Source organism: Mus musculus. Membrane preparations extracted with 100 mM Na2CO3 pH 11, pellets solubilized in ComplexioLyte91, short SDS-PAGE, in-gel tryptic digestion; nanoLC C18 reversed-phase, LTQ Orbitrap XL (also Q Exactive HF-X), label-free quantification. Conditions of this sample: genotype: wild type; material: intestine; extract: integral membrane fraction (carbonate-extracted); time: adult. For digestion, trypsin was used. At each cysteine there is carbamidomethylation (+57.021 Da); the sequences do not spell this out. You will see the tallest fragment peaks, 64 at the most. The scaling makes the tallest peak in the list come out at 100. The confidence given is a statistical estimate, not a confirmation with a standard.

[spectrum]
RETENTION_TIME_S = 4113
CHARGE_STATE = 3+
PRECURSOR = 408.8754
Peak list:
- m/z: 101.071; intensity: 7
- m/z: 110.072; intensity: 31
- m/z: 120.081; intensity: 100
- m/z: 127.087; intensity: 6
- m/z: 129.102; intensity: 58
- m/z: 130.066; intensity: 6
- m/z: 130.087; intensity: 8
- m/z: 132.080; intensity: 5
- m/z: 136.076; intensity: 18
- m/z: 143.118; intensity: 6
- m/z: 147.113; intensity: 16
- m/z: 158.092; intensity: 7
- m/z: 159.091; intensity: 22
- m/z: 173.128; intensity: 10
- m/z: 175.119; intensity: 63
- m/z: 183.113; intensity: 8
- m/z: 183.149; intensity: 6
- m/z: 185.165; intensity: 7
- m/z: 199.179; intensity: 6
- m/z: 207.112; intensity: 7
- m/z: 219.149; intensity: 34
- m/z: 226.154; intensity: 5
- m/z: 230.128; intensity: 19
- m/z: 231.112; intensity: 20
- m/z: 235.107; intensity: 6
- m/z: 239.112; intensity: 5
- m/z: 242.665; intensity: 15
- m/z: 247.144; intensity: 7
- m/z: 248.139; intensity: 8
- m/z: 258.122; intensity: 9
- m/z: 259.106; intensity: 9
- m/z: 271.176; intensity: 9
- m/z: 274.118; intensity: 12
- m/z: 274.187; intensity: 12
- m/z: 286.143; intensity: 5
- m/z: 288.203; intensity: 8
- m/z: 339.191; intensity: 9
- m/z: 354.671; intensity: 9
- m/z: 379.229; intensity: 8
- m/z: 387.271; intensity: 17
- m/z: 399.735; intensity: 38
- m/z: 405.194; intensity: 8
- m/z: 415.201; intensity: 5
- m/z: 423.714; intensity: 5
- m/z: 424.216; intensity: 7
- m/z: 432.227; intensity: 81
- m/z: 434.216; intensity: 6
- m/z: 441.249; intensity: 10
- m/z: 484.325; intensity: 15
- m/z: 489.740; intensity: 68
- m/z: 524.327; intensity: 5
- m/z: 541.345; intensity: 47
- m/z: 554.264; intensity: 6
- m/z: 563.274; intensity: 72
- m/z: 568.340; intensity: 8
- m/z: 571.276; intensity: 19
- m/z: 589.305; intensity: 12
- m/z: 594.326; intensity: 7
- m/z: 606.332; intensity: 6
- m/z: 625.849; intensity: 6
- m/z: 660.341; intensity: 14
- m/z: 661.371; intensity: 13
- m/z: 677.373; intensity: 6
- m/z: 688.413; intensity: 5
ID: VFDWASTSRR (confidence 0.99)
Modified residues: none; Calculated monoisotopic mass: 1223.6047 Da; Error: -0.3 ppm; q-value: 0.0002; Source protein: ATPase family AAA domain-containing protein 3A (Atad3a, Q925I1); Residues the ladder does not order: S6-R9
Peak annotations: 120.081: immonium F, 158.092: y1-NH3, 159.091: immonium W, 175.119: y1, 219.149: a2, 230.128: internal WA-CO, 247.144: b2, 258.122: internal WA, 339.191: y6++, 423.714: y7-NH3++, 432.227: y7++, 489.740: y8++, 554.264: y9-H2O++, 563.274: y9++, 589.305: y5-NH3, 606.332: y5, 660.341: y6-NH3, 677.373: y6